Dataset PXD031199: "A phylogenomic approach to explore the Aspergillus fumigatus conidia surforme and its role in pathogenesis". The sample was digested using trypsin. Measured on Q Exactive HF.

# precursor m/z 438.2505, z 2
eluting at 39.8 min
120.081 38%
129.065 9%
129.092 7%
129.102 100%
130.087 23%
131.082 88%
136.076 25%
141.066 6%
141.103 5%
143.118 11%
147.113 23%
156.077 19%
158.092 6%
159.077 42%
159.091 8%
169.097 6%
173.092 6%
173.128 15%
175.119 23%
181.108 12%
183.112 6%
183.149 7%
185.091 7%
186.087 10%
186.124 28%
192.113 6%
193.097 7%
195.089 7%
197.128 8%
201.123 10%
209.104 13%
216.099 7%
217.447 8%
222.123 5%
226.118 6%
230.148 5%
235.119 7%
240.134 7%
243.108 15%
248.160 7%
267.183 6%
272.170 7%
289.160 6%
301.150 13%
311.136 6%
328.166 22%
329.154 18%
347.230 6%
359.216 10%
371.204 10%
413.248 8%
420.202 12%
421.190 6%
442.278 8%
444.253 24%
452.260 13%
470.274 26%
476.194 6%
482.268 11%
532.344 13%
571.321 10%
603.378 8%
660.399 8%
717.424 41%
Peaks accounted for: {"147.11": "y1 +K", "248.16": "y2 +T", "347.23": "y3 +V", "532.34": "y5 +GK", "603.38": "y6 +A", "660.40": "y7 +G", "717.42": "y8 +G", "359.22": "y8²⁺", "159.08": "b2 +SA", "216.10": "b3 +G", "129.10": "y1-H2O", "130.09": "y1-NH3", "230.15": "y2-H2O", "141.07": "b2-H2O", "131.08": "a2", "186.09": "AGG internal", "243.11": "GGAG internal"}
Best hit: SAGGAGKVTK (99%)
Mods: none; Calculated mass: 874.4872 Da; Precursor mass error: -0.9 ppm; Matched intensity: 43%; Cleavages seen: 7 of 9; Observed mass: 874.486 Da; Residues the ladder does not order: S1-A2, G6-K7